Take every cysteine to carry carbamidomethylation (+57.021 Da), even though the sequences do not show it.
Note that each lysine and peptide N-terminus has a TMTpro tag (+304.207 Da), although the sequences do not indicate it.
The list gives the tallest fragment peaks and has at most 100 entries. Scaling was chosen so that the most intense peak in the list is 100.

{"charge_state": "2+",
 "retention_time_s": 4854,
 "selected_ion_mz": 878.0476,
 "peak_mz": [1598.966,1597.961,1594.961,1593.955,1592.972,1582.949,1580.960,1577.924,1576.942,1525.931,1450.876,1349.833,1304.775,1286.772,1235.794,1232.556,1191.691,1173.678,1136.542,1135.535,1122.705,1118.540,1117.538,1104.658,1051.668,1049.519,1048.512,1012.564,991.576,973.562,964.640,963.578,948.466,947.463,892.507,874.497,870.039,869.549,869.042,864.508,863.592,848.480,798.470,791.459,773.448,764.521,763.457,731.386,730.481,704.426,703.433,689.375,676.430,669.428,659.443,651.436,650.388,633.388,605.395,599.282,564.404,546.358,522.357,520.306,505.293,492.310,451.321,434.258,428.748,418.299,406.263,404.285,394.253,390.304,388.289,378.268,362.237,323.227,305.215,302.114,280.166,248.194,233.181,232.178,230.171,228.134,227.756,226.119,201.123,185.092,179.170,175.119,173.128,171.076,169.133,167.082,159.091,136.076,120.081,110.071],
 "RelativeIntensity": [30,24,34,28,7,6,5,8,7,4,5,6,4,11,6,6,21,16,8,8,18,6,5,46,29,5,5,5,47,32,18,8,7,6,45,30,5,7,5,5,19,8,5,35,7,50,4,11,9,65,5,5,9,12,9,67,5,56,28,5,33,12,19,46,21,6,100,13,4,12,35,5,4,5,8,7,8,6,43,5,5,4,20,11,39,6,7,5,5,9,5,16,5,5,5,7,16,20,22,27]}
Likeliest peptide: TNLASTVLSLK, 99%
Modified residues: only the fixed ones
Chemical formula: C66[13C]14H141N15[15N]4O23
Matched intensity: 60%
Cleavages seen: 10 of 10
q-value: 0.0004
Observed mass: 1754.081 Da
Peaks accounted for: 451.321 y1 +K, 564.404 y2 +L, 651.436 y3 +S, 764.521 y4 +L, 863.592 y5 +V, 964.640 y6 +T, 1051.668 y7 +S, 1122.705 y8 +A, 1235.794 y9 +L, 1349.833 y10 +N, 406.263 b1 +T, 520.306 b2 +N, 633.388 b3 +L, 704.426 b4 +A, 791.459 b5 +S, 892.507 b6 +T, 991.576 b7 +V, 1104.658 b8 +L, 1191.691 b9 +S, 1304.775 b10 +L, 773.448 b5-18, 874.497 b6-18, 973.562 b7-18, 1173.678 b9-18, 1286.772 b10-18, 378.268 a1, 492.310 a2, 605.395 a3, 676.430 a4, 864.508 a6, 963.578 a7, 869.042 parent-18^2, 173.128 int(TV-28), 201.123 int(TV), 228.134 int(NL), 305.215 intact tag, 869.549 parent-18^2 M+1

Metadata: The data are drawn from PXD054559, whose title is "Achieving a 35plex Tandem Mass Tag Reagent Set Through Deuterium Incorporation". Sample: Homo sapiens. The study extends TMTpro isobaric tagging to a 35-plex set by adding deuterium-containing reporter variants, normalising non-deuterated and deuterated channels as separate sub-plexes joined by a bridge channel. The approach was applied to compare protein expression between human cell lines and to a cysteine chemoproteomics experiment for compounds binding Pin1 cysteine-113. Sample conditions: material: cells. Digested with trypsin. The peptide ions were fragmented by HCD.